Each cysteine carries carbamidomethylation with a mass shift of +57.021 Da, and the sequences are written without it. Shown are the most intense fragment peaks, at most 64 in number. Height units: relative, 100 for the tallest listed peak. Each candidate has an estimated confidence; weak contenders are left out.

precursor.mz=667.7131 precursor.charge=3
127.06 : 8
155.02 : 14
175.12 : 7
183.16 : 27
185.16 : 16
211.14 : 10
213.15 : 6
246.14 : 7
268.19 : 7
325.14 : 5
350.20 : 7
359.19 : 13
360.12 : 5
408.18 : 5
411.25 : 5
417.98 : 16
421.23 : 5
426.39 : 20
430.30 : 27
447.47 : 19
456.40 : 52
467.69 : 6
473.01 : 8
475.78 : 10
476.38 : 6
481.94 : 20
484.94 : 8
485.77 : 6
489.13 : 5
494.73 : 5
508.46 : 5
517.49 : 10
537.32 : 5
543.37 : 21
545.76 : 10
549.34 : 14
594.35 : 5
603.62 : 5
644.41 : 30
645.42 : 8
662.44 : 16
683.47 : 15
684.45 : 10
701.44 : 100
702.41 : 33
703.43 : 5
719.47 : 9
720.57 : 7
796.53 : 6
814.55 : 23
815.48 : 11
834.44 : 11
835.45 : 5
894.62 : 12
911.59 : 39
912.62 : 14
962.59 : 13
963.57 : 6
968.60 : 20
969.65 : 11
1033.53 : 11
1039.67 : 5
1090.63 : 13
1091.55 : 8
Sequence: IVHAQLGDQAGPLGTLALAR (99%)
PTMs: none
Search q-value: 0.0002
Residues whose order the peaks leave open: I1-V2
Labelled peaks:
ion	m/z
y1	175.12
y2	246.14
y3	359.19
y4	430.30
y5	543.37
y6	644.41
y7	701.44
y8	814.55
y9	911.59
y9++	456.40
y10	968.60
y10++	484.94
y11	1039.67
b2	213.15
b3	350.20
b4	421.23
b4++	211.14
b5	549.34
b6	662.44
b7	719.47
b8	834.44
b8++	417.98
b9	962.59
b9++	481.94
b10	1033.53
b10++	517.49
b11	1090.63
b11++	545.76
b12++	594.35
y7-H2O	683.47
y8-H2O	796.53
y10-H2O++	475.78
b10-H2O++	508.46
a2	185.16
y7 isotope	702.41
y8 isotope	815.48
b8 isotope	835.45
y9 isotope	912.62
b9 isotope	963.57
y10 isotope	969.65
b11 isotope	1091.55

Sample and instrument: Species listed for the study: Rhizobium sp. Leaf68 and Sphingomonas sp. Leaf257. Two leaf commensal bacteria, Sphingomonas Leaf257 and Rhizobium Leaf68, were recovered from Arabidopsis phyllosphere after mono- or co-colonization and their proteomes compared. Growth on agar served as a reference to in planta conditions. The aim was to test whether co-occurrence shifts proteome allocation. The digest was prepared with trypsin. The instrument in this experiment was Orbitrap Fusion; ions were fragmented by HCD. Fragments were measured at unit resolution, so match them within 0.5 m/z.